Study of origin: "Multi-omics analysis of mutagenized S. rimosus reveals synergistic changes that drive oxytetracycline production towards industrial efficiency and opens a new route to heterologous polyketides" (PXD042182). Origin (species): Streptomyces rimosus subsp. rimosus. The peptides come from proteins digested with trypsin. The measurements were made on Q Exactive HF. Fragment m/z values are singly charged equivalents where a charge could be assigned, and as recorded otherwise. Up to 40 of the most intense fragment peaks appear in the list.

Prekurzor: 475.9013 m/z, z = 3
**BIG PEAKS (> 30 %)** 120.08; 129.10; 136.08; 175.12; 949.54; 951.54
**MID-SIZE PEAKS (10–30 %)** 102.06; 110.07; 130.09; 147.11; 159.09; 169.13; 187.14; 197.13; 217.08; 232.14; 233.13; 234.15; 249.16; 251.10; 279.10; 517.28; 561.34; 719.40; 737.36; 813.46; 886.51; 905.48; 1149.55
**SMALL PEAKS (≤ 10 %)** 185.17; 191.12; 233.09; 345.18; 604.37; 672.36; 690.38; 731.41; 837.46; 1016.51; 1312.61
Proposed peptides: {"LYDEWDKLESK": "firm"}
Theoretical neutral mass: 1424.6824 Da; Mass error: -0.2 ppm; Share of listed intensity explained: 40%; Taxon: Streptomyces rimosus; Neutral mass: 1424.682 Da
Identified fragments: 102.06 (imm E) | 129.10 (y1-H2O) | 130.09 (y1-NH3) | 136.08 (imm Y) | 147.11 (y1) | 159.09 (imm W) | 234.15 (y2) | 249.16 (a2) | 345.18 (y3-H2O) | 604.37 (y5) | 719.40 (y6) | 905.48 (y7) | 1016.51 (y8-H2O) | 1149.55 (y9) | 1312.61 (y10)